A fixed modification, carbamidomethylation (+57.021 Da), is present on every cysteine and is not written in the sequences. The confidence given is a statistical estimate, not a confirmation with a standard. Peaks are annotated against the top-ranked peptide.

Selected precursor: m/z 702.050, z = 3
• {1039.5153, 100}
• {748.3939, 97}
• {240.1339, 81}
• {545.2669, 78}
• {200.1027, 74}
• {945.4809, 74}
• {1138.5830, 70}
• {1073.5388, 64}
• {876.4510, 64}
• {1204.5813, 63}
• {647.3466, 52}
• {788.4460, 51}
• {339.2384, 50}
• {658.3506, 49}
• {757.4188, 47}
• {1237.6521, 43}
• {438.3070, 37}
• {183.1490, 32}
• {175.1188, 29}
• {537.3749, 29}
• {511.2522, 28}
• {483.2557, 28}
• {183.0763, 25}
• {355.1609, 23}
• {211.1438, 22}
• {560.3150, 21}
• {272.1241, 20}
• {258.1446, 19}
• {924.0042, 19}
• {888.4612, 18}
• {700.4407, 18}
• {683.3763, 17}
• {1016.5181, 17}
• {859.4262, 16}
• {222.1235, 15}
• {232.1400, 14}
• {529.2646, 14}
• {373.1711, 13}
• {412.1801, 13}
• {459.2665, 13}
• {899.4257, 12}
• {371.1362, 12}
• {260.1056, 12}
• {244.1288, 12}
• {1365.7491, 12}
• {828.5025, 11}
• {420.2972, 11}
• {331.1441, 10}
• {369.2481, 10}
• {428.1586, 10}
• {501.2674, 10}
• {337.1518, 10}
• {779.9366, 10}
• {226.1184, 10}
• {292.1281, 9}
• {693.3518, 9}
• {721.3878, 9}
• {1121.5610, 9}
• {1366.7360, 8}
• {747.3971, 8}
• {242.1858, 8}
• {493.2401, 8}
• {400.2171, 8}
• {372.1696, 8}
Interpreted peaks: y1 +R 175.1188 | y4 +NAV 459.2665 | y5 +T 560.3150 | y6 +S 647.3466 | y7 +T 748.3939 | y8 +Q 876.4510 | y9 +Y 1039.5153 | y10 +V 1138.5830 | y11 +V 1237.6521 | y12 +K 1365.7491 | y12 2+ 683.3763 | y14 2+ +PL 788.4460 | y17 2+ +DGV 924.0042 | b2 +EK 258.1446 | b3 +D 373.1711 | b5 +GV 529.2646 | y8-NH3 859.4262 | y10-NH3 1121.5610 | y14-NH3 2+ 779.9366 | b2-H2O 240.1339 | b3-H2O 355.1609 | b4-H2O 412.1801 | b5-H2O 511.2522 | b7-H2O 721.3878 | a5 501.2674 | internal PL-CO 183.1490 | internal PL 211.1438 | internal LK 242.1858 | internal KD 244.1288 | internal DGV 272.1241 | internal YQ 292.1281 | internal PLK 339.2384 | internal KDGV 400.2171 | internal VPLK 438.3070 | internal PLKVV 537.3749 | internal PLKVVY 700.4407
Top hit: EKDGVPLKVVYQTSTNAVR
How sure: 0.99
Modifications: none | Molecular formula: C92H154N26O30 | Calculated mass: 2103.1324 Da | Share of listed intensity explained: 60% | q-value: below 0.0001 | Protein: Peptide/opine/nickel uptake family ABC transporter, periplasmic substrate-binding protein (SPO2814, Q5LPN4) | Position in protein: 394-412 | Neutral mass: 2103.128 Da | Order not fixed by the main ion series: E1-K2, G4-V5, P6-L7, N16-V18
Likely also present: AQMGAGMVLPSEGR (2+), giving b2 200.1027 | y2 232.1400 | b3 331.1441 | y5 545.2669 | y6 658.3506 | y7 757.4188 | y8 888.4612 | y9 945.4809 | y10 1016.5181 | y11 1073.5388 | y12 1204.5813

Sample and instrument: The study's record names Alteromonas macleodii and Ruegeria pomeroyi DSS-3. Recorded for this sample: strain: DSS-3; material: cells; medium: acetate. The protease here was trypsin. Instrument | Orbitrap Fusion.